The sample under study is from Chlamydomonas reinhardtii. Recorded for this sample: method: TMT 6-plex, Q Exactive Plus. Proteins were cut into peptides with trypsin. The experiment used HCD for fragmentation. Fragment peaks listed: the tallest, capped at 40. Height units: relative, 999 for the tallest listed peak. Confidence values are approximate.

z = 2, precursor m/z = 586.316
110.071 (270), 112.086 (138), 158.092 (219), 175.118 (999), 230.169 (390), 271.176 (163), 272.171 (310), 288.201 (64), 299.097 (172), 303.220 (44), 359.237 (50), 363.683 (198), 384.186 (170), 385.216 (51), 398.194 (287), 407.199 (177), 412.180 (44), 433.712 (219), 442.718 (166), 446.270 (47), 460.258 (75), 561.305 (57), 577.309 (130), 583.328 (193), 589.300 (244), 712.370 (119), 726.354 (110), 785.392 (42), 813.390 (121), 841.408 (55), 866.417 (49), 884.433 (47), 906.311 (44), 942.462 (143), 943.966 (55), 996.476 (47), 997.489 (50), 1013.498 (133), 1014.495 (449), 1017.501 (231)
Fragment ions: y1 +R 175.12 | y2 +L 288.20 | y3 +A 359.24 | y4 +S 446.27 | y5 +H 583.33 | y6 +E 712.37 | y7 +E 841.41 | b2 +[TMT6plex]-TE 460.26 | b3 +E 589.30 | b4 +H 726.35 | b4(2+) 363.68 | b5 +S 813.39 | b5(2+) 407.20 | b6 +A 884.43 | b6(2+) 442.72 | y1-17 158.09 | y2-17 271.18 | b5-18(2+) 398.19 | b6-18 866.42 | b6-18(2+) 433.71 | a1 303.22 | a3 561.31 | a5 785.39 | precursor-18(2+) 577.31 | immonium H 110.07 | immonium R-17 112.09 | cleaved tag 230.17
Candidates:
1. [TMT6plex]-TEEHSALR | 99%
Calculated mass: 1170.6196 Da
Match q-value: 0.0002
Protein: Uncharacterized protein (CHLRE_06g272350v5, A0A2K3DNE6)
Species: Chlamydomonas reinhardtii